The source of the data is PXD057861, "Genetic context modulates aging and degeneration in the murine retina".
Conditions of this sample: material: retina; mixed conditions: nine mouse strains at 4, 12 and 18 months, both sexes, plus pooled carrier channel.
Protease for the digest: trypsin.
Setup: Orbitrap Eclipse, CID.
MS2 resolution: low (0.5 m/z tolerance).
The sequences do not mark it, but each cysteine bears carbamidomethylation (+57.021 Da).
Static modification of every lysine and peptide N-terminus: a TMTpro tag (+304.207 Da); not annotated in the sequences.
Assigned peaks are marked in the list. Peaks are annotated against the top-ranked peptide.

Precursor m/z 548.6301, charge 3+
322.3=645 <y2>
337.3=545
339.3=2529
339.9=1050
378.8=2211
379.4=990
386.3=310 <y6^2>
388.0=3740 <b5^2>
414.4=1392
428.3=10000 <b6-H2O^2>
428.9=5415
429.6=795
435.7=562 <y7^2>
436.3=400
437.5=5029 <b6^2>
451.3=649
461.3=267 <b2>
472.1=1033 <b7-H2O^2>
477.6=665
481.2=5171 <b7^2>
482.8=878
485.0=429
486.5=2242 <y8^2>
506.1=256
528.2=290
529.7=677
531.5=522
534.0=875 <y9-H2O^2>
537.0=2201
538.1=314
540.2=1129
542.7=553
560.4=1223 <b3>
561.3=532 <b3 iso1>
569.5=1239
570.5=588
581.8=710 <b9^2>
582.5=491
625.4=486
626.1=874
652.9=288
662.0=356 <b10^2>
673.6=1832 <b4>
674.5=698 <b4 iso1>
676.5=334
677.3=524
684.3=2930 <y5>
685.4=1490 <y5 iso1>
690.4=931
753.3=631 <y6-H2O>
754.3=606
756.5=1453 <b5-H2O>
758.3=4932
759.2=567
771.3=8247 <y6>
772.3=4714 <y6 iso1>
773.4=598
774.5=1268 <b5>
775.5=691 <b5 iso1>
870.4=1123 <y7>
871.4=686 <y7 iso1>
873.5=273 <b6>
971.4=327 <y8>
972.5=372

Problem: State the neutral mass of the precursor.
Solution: By the relation M = (m/z − 1.00728) × 3, M is 1642.868 Da.

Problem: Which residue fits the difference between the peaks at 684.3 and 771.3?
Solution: A difference of 87.0 is observed; it matches serine (S), residue mass 87.0.

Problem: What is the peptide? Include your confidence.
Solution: VGVLTVSDSCFR [very high, 99%]

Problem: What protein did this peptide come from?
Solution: Gephyrin (Gphn, Q8BUV3), residues 17 to 28.

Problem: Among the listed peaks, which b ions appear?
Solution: b2, b3, b4, b5, b6, b7, b9 and b10.

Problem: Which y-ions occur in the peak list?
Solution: y2, y5, y6, y7 and y8.

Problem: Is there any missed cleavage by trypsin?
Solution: None were missed.